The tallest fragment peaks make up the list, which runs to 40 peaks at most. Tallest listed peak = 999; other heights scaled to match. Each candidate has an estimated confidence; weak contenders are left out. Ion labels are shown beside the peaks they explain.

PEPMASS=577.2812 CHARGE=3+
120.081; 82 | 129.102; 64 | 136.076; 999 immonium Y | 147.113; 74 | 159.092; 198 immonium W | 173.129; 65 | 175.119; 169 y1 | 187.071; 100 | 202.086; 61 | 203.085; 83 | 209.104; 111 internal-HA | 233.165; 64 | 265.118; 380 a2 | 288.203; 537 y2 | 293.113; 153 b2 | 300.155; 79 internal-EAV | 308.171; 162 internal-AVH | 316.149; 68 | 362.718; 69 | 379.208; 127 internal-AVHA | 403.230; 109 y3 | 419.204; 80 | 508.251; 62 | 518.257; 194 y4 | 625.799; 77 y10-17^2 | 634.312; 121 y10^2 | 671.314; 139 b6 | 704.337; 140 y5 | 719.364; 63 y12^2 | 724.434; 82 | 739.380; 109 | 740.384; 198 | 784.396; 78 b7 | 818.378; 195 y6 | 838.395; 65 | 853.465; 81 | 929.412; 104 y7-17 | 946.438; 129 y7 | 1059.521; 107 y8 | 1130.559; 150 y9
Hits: {"YEAVHAIQNWDDLR": "very high"}
PTMs: none
Molecular formula: C77H112N22O24
Calculated mass: 1728.8220 Da
Bonds covered: 11 of 13
Precursor neutral mass: 1728.822 Da

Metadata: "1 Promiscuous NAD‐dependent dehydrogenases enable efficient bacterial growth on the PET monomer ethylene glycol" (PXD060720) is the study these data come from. The sample is from Paracoccus denitrificans SD1. Sample details: material: cells. Proteins were cut into peptides with trypsin. Spectra were acquired by HCD fragmentation; the instrument was Orbitrap Exploris 480.